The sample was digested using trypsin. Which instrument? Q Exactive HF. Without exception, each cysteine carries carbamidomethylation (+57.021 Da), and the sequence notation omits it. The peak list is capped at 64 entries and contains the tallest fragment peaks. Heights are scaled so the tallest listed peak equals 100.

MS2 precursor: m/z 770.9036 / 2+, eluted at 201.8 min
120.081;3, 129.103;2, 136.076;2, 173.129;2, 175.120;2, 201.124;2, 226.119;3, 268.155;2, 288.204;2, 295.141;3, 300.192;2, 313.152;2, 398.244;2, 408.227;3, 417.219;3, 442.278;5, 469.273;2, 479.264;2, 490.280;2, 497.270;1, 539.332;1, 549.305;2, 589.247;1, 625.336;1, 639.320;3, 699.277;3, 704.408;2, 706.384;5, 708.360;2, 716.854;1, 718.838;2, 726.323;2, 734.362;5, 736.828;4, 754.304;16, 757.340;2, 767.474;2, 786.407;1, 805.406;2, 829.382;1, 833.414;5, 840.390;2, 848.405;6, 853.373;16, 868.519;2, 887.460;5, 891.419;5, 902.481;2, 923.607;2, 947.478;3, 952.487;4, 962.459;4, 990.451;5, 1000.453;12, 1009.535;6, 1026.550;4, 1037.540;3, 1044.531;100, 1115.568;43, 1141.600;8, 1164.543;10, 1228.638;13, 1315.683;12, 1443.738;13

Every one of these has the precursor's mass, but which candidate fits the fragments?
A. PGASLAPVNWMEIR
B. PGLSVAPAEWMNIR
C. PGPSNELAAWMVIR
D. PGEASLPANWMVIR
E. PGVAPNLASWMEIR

Answer: A
b and y ion matches: 13 for A, 4 for B, 3 for C, 3 for D and 4 for E.

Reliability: very strong, 99%
Annotation: 175.12 y1, 288.20 y2, 734.36 y5, 848.41 y6, 947.48 y7, 1044.53 y8, 1115.57 y9, 1228.64 y10, 1315.68 y11, 1443.74 y13, 226.12 b3, 313.15 b4, 497.27 b6, 295.14 b4-H2O, 408.23 b5-H2O, 479.26 b6-H2O, 173.13 internal SL-CO, 201.12 internal SL, 757.34 internal PVNWME